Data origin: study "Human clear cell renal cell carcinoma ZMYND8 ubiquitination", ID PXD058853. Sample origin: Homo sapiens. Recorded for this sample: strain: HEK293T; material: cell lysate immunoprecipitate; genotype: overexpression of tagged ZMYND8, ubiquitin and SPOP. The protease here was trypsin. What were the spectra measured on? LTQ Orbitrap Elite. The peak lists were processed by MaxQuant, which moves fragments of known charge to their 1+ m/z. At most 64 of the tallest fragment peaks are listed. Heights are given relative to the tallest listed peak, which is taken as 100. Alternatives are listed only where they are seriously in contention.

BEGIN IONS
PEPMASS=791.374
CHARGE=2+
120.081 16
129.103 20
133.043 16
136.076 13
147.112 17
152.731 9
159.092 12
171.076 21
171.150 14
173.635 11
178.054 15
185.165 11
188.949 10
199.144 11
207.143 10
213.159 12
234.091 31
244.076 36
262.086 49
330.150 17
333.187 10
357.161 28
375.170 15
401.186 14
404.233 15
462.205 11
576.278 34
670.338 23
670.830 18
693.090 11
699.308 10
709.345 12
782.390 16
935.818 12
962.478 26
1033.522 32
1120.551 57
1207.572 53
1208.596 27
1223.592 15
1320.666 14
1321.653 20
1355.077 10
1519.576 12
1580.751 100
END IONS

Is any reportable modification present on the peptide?
Yes, list carbamidomethylation on C1 and carbamidomethylation on C7.

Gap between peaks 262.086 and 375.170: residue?
That is a gap of 113.084, so it matches leucine or isoleucine (L/I) (residue mass 113.084).

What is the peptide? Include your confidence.
C[+57.0215]TLSSAC[+57.0215]LIGDAWK - confident

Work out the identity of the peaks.
* 1120.551 = y10
* 1207.572 = y11
* 262.086 = b2
* 244.076 = b2-H2O
* 576.278 = y5
* 1033.522 = y9
* 234.091 = a2
* 357.161 = b3-H2O
* 962.478 = y8
* 129.103 = y1-H2O
* 147.112 = y1
* 133.043 = a1
* 375.170 = b3
* 404.233 = y3
* 1320.666 = y12
* 159.092 = immonium W
* 462.205 = b4
* 333.187 = y2

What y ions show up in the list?
y1, y2, y3, y5, y8, y9, y10, y11 and y12.